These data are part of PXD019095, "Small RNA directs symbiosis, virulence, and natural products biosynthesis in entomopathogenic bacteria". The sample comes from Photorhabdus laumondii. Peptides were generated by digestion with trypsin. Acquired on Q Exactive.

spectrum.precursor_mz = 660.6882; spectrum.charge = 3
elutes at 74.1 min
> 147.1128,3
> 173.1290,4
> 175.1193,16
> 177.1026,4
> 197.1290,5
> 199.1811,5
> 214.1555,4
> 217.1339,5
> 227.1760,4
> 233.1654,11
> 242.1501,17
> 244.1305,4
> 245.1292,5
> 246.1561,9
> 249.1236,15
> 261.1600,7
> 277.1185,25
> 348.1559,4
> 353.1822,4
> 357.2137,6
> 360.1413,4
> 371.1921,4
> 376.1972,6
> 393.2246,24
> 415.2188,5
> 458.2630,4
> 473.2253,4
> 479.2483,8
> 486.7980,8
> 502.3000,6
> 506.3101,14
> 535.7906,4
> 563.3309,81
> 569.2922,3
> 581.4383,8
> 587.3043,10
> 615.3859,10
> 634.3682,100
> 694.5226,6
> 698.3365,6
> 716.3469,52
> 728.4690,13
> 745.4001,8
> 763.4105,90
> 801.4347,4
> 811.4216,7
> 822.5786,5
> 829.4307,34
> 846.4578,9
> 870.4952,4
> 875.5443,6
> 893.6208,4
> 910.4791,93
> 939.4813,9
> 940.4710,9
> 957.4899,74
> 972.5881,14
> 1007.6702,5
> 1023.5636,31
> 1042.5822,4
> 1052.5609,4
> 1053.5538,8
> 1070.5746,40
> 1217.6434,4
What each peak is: {"175.1193": "y1", "246.1561": "y2", "393.2246": "y3", "506.3101": "y4", "563.3309": "y5", "634.3682": "y6", "763.4105": "y7", "910.4791": "y8", "1023.5636": "y9", "244.1305": "b2", "357.2137": "b3", "458.2630": "b4", "587.3043": "b5", "716.3469": "b6", "829.4307": "b7", "415.2188": "b7^2+", "957.4899": "b8", "479.2483": "b8^2+", "1070.5746": "b9", "535.7906": "b9^2+", "1217.6434": "b10", "376.1972": "y3-NH3", "745.4001": "y7-H2O", "569.2922": "b5-H2O", "698.3365": "b6-H2O", "811.4216": "b7-H2O", "939.4813": "b8-H2O", "940.4710": "b8-NH3", "1052.5609": "b9-H2O", "1053.5538": "b9-NH3", "801.4347": "a7", "1042.5822": "a9", "214.1555": "int. LQ-CO", "233.1654": "int. IF-CO", "242.1501": "int. LQ", "249.1236": "int. FE-CO", "261.1600": "int. IF", "277.1185": "int. FE", "348.1559": "int. FEA", "353.1822": "int. ELQ-H2O", "360.1413": "int. TEE", "371.1921": "int. ELQ", "473.2253": "int. LTEE", "502.3000": "int. LQIF"}
Proposed sequence: KDLTEELQIFEAGLFAR
How sure: secure
Next best: none close
Modifications: none
Intensity explained: 87%
Cleavages seen: 15 of 16
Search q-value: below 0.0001
Protein's organism: Photorhabdus laumondii
Neutral mass: 1979.043 Da
Order taken from the database: K1-D2